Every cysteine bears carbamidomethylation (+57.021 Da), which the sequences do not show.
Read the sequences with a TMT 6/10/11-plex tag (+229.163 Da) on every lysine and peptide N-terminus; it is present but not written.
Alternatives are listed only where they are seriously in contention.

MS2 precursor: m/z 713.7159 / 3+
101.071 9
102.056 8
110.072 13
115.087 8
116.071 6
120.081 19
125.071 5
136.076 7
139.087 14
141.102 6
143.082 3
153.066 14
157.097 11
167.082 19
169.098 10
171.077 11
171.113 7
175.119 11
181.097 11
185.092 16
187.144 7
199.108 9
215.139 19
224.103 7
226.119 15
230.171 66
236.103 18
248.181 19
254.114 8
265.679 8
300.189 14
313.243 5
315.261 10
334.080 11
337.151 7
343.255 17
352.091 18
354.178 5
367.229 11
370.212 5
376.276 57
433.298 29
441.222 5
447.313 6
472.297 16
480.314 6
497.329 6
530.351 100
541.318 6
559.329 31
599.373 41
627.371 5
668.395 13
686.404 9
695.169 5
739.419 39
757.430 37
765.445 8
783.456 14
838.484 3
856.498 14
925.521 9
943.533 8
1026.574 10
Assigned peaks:
m/z 376.276: y1
m/z 433.298: y2
m/z 530.351: y3
m/z 265.679: y3++
m/z 441.222: y6++
m/z 343.255: b1
m/z 472.297: b2
m/z 559.329: b3
m/z 757.430: b5
m/z 856.498: b6
m/z 943.533: b7
m/z 599.373: y4-H3PO4
m/z 300.189: y4-H3PO4++
m/z 686.404: y5-H3PO4
m/z 783.456: y6-H3PO4
m/z 541.318: b3-H2O
m/z 739.419: b5-H2O
m/z 838.484: b6-H2O
m/z 925.521: b7-H2O
m/z 1026.574: b8-H2O
m/z 315.261: a1
m/z 157.097: internal SP-CO
m/z 167.082: internal SP-H2O
m/z 171.113: internal PT-CO
m/z 181.097: internal PT-H2O
m/z 185.092: internal SP
m/z 187.144: internal TL-CO
m/z 199.108: internal PT
m/z 215.139: internal TL
m/z 334.080: internal PSS[Phospho]-H2O
m/z 352.091: internal PSS[Phospho]
m/z 102.056: immonium E
m/z 230.171: cleaved tag
Proposed sequence: LESPTVSTLTPSS[Phospho]PGK - 0.95
Calculated mass: 2138.1278 Da
Mass error: -0.9 ppm
Explained intensity: 70%
Organism: Homo sapiens
Precursor neutral mass: 2138.126 Da

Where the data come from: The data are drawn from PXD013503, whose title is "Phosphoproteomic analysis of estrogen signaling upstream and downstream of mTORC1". Organism(s): Homo sapiens. Acquisition instrument: Q Exactive.